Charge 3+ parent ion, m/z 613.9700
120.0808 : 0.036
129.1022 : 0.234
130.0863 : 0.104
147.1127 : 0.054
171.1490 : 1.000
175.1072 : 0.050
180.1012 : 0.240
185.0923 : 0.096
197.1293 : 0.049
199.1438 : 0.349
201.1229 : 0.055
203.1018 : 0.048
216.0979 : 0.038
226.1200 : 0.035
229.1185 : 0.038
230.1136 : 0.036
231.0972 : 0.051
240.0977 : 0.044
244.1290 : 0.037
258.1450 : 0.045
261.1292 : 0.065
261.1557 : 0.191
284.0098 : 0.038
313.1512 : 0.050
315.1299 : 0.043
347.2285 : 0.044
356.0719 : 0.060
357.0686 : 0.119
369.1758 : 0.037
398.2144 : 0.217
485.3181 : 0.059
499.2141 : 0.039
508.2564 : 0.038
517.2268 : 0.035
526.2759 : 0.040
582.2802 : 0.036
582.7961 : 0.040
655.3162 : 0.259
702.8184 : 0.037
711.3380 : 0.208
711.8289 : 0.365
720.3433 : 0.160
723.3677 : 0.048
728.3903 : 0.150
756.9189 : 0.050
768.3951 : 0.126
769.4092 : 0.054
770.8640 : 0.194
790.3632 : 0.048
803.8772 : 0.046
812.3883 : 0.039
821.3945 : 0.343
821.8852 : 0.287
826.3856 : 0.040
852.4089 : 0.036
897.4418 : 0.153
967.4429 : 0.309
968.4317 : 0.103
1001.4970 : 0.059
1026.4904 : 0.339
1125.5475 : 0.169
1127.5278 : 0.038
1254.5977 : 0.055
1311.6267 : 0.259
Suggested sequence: VVTTQGEVEEIEQHNK (highly likely)
Theoretical neutral mass: 1838.9010 Da | Mass error: -7.0 ppm | Protein: Calcium-binding and coiled-coil domain-containing protein 2 (CALCOCO2, Q13137) | Organism: Homo sapiens | Order not shown by the fragments: none
Fragment ions: 171.1490 is a2, 711.8289 is y12-NH3++, 199.1438 is b2, 821.3945 is y14++, 1026.4904 is y8, 655.3162 is y5, 1311.6267 is y11, 129.1022 is y1-H2O, 398.2144 is y3, 711.3380 is y12-H2O++, 770.8640 is y13++, 261.1557 is y2, 1125.5475 is y9, 720.3433 is y12++, 897.4418 is y7, 768.3951 is y6, 130.0863 is y1-NH3, 185.0923 is internal-TT-H2O, 201.1229 is internal-VT, 1254.5977 is y10, 147.1127 is y1, 175.1072 is internal-TT-CO, 203.1018 is internal-TT, 315.1299 is internal-QGE, 526.2759 is y4, 812.3883 is y14-H2O++, 229.1185 is internal-EV, 244.1290 is y2-NH3, 230.1136 is internal-TQ

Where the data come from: Sample: Homo sapiens. MS/MS fragmentation: HCD.